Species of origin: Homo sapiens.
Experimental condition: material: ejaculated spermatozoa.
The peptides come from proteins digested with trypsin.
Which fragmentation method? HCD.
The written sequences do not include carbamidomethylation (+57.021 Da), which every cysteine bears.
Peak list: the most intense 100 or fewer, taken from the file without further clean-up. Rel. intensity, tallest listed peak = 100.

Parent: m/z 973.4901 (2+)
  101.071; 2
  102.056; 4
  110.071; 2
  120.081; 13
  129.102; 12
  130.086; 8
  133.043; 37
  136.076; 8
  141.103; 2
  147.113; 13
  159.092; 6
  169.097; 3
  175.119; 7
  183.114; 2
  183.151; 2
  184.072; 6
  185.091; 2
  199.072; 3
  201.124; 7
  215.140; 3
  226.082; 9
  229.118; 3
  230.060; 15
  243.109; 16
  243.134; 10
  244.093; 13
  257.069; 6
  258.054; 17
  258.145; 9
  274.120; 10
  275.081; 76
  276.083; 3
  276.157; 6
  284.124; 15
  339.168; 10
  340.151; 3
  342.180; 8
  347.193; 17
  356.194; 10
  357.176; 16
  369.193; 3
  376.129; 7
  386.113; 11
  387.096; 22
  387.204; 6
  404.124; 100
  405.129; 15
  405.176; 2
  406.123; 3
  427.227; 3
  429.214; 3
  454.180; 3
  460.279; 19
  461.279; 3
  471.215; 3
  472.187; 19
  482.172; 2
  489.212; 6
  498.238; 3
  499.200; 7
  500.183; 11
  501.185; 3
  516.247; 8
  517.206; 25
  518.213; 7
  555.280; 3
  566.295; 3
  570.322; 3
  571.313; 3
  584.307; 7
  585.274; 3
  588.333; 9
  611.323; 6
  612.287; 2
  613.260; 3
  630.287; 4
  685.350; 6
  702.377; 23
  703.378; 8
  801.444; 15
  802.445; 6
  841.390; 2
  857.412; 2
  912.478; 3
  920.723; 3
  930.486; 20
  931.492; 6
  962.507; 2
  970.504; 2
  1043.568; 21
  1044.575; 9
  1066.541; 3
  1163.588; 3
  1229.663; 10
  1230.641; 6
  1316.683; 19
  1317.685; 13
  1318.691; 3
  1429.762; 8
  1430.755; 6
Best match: CNELLSWLEVNQLAEK (0.99)
Modified residues: only the fixed ones
Molecular formula: C85H136N22O28S
Mass error: +2.1 ppm
From protein: Heat shock 70 kDa protein 1-like (HSPA1L, P34931)
Organism: Homo sapiens
Marked peaks: Imm-Q (101.07), Imm-E (102.06), y1-H2O (129.10), y1-NH3 (130.09), a1 (133.04), y1 (147.11), Imm-W (159.09), LS-H2O internal (183.11), LS internal (201.12), EL-CO internal (215.14), NE-H2O internal (226.08), EV internal (229.12), NQ internal (243.11), EL internal (243.13), NE internal (244.09), b2-H2O (257.07), b2-NH3 (258.05), y2-H2O (258.15), SW internal (274.12), b2 (275.08), b2+i (276.08), y2 (276.16), NEL-H2O internal (339.17), VNQ internal (342.18), y3 (347.19), NQL internal (356.19), NEL internal (357.18), LSW-H2O internal (369.19), a3 (376.13), b3-H2O (386.11), b3-NH3 (387.10), LSW internal (387.20), b3 (404.12), b3+i (405.13), NQLA internal (427.23), WLE internal (429.21), y4 (460.28), y4+i (461.28), a4 (489.21), b4-H2O (499.20), b4-NH3 (500.18), b4-NH3+i (501.19), SWLE internal (516.25), b4 (517.21), b4+i (518.21), y5-H2O (570.32), y5-NH3 (571.31), y5 (588.33), b5-H2O (612.29), b5-NH3 (613.26), b5 (630.29), y6-NH3 (685.35), y6 (702.38), y6+i (703.38), y7 (801.44), y7+i (802.45), y8-H2O (912.48), y8 (930.49), y8+i (931.49), y9 (1043.57), y9+i (1044.58), y10 (1229.66), y11 (1316.68), y11+i (1317.69), y11+2i (1318.69), y12 (1429.76), y12+i (1430.76)